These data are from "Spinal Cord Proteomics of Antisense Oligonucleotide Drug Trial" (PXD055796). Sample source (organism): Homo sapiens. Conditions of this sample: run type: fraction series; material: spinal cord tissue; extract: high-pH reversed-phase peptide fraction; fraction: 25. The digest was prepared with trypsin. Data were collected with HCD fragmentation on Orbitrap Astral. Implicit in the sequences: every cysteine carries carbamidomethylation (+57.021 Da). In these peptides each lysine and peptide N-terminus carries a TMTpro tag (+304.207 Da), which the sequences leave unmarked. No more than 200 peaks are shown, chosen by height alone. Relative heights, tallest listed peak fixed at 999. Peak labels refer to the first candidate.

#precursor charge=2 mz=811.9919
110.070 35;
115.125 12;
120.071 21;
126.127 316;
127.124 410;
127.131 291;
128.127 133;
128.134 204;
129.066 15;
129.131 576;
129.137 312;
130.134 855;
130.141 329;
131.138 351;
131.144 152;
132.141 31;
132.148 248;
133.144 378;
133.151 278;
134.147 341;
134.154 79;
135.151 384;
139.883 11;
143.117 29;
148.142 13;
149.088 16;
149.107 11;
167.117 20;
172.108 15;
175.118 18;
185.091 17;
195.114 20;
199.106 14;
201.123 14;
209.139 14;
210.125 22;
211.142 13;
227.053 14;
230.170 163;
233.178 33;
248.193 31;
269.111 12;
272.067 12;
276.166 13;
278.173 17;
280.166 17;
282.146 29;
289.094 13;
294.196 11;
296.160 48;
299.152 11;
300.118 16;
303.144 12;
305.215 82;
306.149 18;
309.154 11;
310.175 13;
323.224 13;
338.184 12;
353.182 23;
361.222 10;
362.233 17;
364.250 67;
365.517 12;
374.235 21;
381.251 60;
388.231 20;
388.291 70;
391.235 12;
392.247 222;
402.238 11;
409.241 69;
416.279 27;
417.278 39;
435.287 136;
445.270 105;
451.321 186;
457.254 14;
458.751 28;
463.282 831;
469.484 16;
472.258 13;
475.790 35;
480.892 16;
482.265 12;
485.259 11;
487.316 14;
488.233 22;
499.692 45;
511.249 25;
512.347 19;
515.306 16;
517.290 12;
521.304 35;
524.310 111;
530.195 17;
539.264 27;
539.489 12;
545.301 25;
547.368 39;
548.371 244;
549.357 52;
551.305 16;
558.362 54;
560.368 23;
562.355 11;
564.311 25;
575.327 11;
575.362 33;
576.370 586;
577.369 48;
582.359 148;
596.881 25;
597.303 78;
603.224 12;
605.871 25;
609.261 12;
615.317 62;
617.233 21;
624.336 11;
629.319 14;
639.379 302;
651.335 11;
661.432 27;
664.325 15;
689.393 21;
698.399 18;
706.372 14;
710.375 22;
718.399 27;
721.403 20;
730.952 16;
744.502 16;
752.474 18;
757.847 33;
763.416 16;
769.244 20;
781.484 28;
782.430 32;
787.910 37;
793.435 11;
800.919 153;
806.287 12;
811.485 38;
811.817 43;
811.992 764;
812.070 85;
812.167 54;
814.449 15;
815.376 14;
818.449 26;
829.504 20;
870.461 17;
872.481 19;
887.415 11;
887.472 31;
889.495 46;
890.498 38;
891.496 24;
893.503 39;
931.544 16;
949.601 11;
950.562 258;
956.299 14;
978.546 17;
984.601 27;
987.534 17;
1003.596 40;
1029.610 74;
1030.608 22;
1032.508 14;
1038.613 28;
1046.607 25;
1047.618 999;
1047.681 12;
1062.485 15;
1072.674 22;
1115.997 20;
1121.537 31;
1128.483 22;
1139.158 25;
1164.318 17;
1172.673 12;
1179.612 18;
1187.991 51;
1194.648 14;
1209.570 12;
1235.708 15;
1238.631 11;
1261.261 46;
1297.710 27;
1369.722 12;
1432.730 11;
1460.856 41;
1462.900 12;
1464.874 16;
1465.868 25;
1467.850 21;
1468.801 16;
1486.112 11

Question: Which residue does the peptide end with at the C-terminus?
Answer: K (lysine).

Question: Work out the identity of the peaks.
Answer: y7 at 1047.62 | reporter at 130.13 | b2 at 463.28 | parent^2 at 811.99 | b3 at 576.37 | reporter at 129.13 | reporter at 127.12 | reporter at 135.15 | reporter at 133.14 | reporter at 131.14 | reporter at 134.15 | reporter at 130.14 | reporter at 126.13 | reporter at 129.14 | y3 at 639.38 | reporter at 127.13 | reporter at 133.15 | y6 at 950.56 | reporter at 132.15 | a3 at 548.37 | b1 at 392.25 | reporter at 128.13 | y1 at 451.32 | reporter at 131.14 | y2 at 582.36 | a2 at 435.29 | reporter at 128.13 | y7^2 at 524.31 | b2-H2O at 445.27 | intact tag at 305.22 | reporter at 134.15 | internal-PPTLGM at 597.30 | y7-H2O at 1029.61 | internal-IPPT at 409.24 | a1 at 364.25 | b3-H2O at 558.36 | internal-PPT at 296.16 | b3 13C at 577.37 | y6^2 at 475.79 | reporter at 132.14 | b7 at 984.60 | y7-H2O 13C at 1030.61 | internal-PP-CO at 167.12 | internal-PP at 195.11 | y4 at 752.47 | y7-H2O^2 at 515.31 | internal-PT at 199.11 | internal-IP at 211.14 | b9 at 1172.67

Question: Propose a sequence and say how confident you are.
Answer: SAIPPTLGMK
Probability correct: 99%

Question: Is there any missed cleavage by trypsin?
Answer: It has none.

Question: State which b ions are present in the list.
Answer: b1, b2, b3, b7 and b9.

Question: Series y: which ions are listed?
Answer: y1, y2, y3, y4, y6 and y7.